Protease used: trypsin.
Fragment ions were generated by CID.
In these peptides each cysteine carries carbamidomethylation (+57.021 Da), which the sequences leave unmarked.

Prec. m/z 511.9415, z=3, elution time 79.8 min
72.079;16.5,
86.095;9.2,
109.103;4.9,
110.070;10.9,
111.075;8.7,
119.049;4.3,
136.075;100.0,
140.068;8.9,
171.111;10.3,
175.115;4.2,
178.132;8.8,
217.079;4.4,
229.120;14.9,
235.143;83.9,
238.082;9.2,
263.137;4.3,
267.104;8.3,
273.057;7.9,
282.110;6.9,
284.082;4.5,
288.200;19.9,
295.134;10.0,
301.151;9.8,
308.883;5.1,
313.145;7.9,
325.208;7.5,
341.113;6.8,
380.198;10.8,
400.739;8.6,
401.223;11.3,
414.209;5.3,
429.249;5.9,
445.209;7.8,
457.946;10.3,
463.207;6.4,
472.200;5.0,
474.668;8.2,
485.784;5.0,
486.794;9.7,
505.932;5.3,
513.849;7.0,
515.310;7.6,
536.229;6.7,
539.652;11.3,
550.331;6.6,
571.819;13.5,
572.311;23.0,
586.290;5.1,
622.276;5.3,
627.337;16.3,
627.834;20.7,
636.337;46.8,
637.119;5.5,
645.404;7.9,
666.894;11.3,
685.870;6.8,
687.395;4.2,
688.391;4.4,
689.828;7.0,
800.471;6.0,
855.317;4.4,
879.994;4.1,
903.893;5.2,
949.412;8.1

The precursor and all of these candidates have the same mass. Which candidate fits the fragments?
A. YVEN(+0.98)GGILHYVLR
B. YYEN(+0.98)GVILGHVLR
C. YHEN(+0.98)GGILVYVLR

Answer: A
Matched b and y fragment ions: 9 for A, 2 for B and 4 for C.

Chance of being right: 0.95
Assigned peaks: imm V 72.079, imm L/I 86.095, imm H 110.070, imm Y 136.075, GI internal 171.111, y1 175.115, a2 235.143, b2 263.137, y2 288.200, y6^2 400.739, LHY internal 414.209, precursor-H2O^3 505.932, y4 550.331, y10^2 571.819, y11-H2O^2 627.337, y11-H2O^2 13C 627.834, y11^2 636.337, y12^2 685.870, y5 687.395, y6 800.471